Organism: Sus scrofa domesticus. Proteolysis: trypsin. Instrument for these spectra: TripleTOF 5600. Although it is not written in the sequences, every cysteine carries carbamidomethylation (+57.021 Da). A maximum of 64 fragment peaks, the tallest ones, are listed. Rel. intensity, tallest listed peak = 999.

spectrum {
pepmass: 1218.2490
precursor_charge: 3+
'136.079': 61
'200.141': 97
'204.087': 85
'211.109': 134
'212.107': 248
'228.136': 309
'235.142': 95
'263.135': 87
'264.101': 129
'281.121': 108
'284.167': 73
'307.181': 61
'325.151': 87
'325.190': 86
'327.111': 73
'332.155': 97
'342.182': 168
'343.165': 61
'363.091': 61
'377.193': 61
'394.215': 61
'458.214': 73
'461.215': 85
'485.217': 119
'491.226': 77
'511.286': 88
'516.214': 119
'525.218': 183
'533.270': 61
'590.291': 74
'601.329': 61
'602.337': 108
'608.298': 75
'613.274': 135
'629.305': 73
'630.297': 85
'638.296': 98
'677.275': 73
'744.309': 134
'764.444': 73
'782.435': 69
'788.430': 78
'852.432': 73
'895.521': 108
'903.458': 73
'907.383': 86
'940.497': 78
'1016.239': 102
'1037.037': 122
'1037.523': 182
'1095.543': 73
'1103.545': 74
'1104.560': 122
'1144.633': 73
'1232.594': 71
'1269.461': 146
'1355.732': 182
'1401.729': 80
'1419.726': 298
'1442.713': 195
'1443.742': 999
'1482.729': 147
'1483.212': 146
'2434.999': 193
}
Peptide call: NLNPSVPNLCQMYCSDLLNPNLKDTIICAM[Oxidation]K
Match probability: 0.60
Marked peaks: {"200.141": "a2", "211.109": "b2-NH3", "228.136": "b2", "325.151": "b3-NH3", "325.190": "int. LNP", "342.182": "b3", "461.215": "y4-CH4SO", "485.217": "int. PNLC", "525.218": "y4", "608.298": "b6-NH3", "613.274": "int. PNLCQ", "638.296": "y5", "788.430": "y7-CH4SO", "852.432": "y7", "903.458": "y8-CH4SO", "1095.543": "y9", "1144.633": "y10-CH4SO", "1355.732": "y12-CH4SO", "1401.729": "y12-H2O", "1419.726": "y12"}